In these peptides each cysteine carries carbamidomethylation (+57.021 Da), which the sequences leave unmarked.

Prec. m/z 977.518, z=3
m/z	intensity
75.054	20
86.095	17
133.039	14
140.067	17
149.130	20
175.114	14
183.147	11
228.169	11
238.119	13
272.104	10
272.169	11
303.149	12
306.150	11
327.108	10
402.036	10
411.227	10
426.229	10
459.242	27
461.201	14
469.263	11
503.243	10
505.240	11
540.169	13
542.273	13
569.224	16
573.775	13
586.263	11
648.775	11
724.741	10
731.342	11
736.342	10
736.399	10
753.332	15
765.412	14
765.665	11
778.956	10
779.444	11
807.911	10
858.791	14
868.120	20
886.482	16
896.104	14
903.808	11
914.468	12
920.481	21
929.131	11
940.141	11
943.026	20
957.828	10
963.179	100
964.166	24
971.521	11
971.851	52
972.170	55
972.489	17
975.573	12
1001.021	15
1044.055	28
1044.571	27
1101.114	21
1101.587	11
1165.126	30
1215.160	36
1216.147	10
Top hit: LGCK(+43.01)TQLSDLSEPVRVEPLPHADVVK
How sure: long shot, 35%
Could also be: another sequence or form, likely, 65%
Measured neutral mass: 2929.532 Da
Ions assigned:
ion	m/z
y7	765.412
y9	975.573
y16²⁺	886.482
y17²⁺	943.026
y19²⁺	1044.055
y22²⁺	1215.160
b6	731.342
y2-H2O	228.169
b5-NH3	586.263
a3	303.149
prec-H2O³⁺	971.521
prec-NH3³⁺	971.851
imm L/I	86.095

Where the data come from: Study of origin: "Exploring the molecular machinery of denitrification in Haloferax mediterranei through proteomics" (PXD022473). Sample species: Haloferax mediterranei ATCC 33500. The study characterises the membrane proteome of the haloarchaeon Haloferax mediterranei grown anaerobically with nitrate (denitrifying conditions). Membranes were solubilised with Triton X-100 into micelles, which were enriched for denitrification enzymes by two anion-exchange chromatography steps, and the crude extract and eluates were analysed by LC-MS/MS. Recorded for this sample: strain: R-4 (ATCC 33500); material: membrane fraction (detergent micelles); genotype: wild type; treatment: anaerobic with 50 mM nitrate (denitrifying); time: 6 days anaerobic incubation; medium: 20% salt water with 0.5% yeast extract; extract: Triton X-100 solubilised membrane proteins; method: reversed-phase peptide LC, positive ESI QTOF, Auto MS/MS. The peptides result from digestion with trypsin. Tandem mass spectra were obtained by CID.